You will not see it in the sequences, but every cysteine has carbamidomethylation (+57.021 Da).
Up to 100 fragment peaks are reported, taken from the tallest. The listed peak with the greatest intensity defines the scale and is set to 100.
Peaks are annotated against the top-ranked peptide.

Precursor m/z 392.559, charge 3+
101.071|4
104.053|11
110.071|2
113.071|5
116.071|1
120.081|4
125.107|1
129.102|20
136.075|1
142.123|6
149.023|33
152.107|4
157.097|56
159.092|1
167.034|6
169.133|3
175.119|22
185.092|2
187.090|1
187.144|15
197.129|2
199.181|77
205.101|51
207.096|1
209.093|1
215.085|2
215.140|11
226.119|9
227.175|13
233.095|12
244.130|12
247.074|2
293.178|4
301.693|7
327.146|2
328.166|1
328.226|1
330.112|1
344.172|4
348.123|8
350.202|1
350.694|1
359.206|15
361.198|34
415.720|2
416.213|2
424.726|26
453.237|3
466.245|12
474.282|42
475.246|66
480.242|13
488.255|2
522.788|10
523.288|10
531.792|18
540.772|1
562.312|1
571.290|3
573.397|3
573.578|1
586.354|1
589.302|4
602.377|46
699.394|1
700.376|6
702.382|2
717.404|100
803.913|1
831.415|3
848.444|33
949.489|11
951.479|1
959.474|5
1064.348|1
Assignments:
y1 +R	175.119
y2 +W	361.198
y3 +L	474.282
y4 +K	602.377
y4^2	301.693
y5 +D	717.404
y5^2	359.206
y6 +M	848.444
y6^2	424.726
y7 +T	949.489
y7^2	475.246
y8^2 +L	531.792
b2 +LL	227.175
b3 +T	328.226
b6 +MDK	702.382
y2-17	344.172
y4-17^2	293.178
y5-18	699.394
y5-17	700.376
y5-18^2	350.202
y5-17^2	350.694
y6-17	831.415
y6-18^2	415.720
y6-17^2	416.213
y7-18^2	466.245
y8-18^2	522.788
a2	199.181
internal LT-28	187.144
internal LT-18	197.129
internal TM-28	205.101
internal TM-18	215.085
internal LT	215.140
internal TM	233.095
internal DK	244.130
internal MD	247.074
internal TMD-18	330.112
internal TMD	348.123
internal MDKL	488.255
immonium M	104.053
immonium W	159.092
y8-18^2 isotope	523.288
Call: LLTMDKLWR - secure, 99%
Formula: C54H90N14O13S | Theoretical neutral mass: 1174.6533 Da | Matched intensity: 77% | From protein: SUMO-activating enzyme subunit 2 (UBA2, Q9UBT2) | Location: 266-274 | Species: Homo sapiens | Neutral mass: 1174.655 Da

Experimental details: Species sampled: Homo sapiens. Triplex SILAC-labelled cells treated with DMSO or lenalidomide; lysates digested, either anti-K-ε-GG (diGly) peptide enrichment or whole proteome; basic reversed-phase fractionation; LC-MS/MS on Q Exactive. Experimental condition: extract: whole proteome; method: triplex SILAC (light/medium/heavy), basic reversed-phase fractionation, Q Exactive; silac mix: light DMSO, medium lenalidomide 1 uM, heavy lenalidomide 10 uM; fraction: 06. Fragmented by HCD.